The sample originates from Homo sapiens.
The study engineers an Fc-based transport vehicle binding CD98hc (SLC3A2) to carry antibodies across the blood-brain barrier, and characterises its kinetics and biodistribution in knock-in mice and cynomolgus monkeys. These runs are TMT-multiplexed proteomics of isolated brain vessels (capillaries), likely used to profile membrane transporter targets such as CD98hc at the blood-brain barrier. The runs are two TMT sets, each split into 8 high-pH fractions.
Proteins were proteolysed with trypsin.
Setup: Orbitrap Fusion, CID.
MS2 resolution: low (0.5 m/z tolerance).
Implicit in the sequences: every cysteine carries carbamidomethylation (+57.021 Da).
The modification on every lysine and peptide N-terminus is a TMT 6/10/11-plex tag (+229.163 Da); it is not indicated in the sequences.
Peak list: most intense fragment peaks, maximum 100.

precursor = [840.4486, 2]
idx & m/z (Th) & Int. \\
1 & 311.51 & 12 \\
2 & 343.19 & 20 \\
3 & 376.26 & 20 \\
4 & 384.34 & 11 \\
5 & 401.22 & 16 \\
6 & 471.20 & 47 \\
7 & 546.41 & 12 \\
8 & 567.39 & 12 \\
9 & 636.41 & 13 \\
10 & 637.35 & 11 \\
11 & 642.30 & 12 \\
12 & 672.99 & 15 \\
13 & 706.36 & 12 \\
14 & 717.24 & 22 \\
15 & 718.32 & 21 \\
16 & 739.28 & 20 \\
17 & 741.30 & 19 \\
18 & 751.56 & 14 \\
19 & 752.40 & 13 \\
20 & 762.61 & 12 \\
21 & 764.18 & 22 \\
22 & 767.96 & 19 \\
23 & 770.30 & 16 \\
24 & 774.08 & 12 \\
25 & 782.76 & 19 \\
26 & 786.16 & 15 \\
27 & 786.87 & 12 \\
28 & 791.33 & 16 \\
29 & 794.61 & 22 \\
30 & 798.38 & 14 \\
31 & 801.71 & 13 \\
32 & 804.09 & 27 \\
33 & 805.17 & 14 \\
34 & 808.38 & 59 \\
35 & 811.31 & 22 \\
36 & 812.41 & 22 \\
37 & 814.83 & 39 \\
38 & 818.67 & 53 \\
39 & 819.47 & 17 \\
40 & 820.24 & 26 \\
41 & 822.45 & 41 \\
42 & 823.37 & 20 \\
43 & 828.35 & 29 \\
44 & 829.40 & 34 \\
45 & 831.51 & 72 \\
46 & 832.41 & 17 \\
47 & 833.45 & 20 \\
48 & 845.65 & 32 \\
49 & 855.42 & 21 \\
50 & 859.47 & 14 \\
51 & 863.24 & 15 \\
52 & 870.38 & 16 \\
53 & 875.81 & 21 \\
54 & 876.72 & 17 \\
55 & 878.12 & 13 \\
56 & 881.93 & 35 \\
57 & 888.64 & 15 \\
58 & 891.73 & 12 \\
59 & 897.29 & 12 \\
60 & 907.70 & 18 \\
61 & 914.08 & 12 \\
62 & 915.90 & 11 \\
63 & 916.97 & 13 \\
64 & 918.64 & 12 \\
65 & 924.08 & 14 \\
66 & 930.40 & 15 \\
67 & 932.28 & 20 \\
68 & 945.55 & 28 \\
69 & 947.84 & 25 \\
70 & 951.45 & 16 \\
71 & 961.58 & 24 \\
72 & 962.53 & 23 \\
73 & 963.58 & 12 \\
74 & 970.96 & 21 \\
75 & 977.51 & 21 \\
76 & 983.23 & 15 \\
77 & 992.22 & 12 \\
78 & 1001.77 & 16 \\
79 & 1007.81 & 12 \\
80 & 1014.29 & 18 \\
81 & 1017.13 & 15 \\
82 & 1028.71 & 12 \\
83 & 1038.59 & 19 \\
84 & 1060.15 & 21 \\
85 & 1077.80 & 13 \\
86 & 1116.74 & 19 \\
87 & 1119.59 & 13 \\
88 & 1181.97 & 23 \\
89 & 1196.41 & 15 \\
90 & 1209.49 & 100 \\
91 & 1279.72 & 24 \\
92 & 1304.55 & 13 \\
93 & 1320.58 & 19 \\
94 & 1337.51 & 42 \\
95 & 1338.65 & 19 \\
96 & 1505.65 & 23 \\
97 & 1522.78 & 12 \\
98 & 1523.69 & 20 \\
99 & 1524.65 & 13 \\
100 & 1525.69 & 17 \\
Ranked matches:
#1 IQPEAEYQGFLR (90%)
Monoisotopic mass: 1678.8882 Da; Share of listed intensity explained: 17%; Backbone bonds with an ion: 5 of 11; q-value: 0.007; Source protein: Tyrosine-protein kinase Fes/Fps (FES, P07332); Protein positions: 255-266; Protein's organism: Homo sapiens; Residues whose order the peaks leave open: P3-E4, A5-E6, Y7-L11
Fragment assignments: 1209.49: y10, 831.51: precursor-H2O++, 471.20: b2, 1337.51: y11, 1505.65: b11, 343.19: b1, 1338.65: y11 isotope, 983.23: y8, 897.29: b6